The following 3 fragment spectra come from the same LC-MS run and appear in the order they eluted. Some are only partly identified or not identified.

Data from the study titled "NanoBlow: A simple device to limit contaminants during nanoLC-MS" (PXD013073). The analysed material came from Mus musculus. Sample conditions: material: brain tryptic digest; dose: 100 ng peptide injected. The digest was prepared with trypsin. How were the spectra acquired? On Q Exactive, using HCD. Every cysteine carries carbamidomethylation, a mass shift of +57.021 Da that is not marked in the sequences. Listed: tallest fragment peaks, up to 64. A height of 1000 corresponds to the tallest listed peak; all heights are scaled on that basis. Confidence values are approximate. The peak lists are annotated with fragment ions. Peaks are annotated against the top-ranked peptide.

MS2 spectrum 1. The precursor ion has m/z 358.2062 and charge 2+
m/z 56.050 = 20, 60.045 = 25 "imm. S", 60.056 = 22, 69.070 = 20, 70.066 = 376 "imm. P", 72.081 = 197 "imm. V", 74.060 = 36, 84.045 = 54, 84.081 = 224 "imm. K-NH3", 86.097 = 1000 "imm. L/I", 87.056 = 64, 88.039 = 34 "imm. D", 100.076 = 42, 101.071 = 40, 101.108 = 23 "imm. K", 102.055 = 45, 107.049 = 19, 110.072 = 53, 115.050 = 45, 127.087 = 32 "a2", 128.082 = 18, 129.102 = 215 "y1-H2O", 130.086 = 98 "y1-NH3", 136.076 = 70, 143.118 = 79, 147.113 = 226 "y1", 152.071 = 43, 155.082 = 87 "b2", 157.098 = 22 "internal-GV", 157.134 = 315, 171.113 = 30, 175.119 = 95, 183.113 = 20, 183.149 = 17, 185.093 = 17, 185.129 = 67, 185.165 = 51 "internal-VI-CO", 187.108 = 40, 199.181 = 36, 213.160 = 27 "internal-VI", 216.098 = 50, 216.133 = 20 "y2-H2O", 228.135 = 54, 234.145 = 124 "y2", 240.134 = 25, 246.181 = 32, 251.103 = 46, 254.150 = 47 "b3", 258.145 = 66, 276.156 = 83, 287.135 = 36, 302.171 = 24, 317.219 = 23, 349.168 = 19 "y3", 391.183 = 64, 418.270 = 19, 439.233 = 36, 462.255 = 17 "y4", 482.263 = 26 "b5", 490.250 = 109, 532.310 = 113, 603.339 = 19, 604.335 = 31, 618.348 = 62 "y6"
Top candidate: PGVIDSK (99%)
Molecular formula: C31H54N8O11; Calculated monoisotopic mass: 714.3912 Da; Matched intensity: 58%; Cleavages seen: 6 of 6; Protein's organism: Mus musculus

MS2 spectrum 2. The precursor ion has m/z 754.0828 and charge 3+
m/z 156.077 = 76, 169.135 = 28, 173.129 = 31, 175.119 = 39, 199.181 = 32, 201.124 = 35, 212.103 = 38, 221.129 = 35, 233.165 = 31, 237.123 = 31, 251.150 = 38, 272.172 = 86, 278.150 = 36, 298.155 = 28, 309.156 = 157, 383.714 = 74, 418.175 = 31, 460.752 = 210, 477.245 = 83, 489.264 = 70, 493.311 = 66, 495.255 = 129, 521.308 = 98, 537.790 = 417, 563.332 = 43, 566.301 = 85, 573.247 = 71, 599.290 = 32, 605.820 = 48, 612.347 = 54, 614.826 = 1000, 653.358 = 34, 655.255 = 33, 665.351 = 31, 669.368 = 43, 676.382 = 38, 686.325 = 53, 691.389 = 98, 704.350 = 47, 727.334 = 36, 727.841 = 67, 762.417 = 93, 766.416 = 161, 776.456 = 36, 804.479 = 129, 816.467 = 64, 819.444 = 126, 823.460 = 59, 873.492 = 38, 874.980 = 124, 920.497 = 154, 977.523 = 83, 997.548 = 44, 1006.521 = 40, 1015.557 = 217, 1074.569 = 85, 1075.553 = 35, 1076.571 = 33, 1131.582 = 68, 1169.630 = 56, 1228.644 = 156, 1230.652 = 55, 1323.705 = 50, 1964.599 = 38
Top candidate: unknown

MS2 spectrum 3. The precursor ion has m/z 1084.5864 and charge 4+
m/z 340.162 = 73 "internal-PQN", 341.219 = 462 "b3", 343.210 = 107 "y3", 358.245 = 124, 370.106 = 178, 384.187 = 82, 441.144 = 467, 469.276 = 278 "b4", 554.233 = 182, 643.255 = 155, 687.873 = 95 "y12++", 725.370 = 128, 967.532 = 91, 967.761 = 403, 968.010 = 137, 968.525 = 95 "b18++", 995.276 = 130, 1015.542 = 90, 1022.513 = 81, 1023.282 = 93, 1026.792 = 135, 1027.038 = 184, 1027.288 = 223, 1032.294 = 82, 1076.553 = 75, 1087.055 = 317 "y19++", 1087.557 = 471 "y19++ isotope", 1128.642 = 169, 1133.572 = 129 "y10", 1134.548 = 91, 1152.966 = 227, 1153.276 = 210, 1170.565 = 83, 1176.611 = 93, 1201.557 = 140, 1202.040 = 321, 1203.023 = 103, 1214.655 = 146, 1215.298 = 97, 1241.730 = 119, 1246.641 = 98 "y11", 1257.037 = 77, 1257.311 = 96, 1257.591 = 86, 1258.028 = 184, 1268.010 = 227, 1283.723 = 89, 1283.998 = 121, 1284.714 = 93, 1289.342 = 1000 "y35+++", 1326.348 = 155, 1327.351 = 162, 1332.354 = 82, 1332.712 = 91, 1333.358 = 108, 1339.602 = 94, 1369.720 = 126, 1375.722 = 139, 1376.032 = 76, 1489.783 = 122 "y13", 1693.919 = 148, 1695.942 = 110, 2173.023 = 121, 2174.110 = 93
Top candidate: LVQQPQNASTFINRPALGILPPENFVDKLQESLM[Oxidation]SVAPR picked at isotope +1 (35%); alternatively LVQQPQNASTFINRPALGILPPEN[Deamidated]FVDKLQESLM[Oxidation]SVAPR (20%)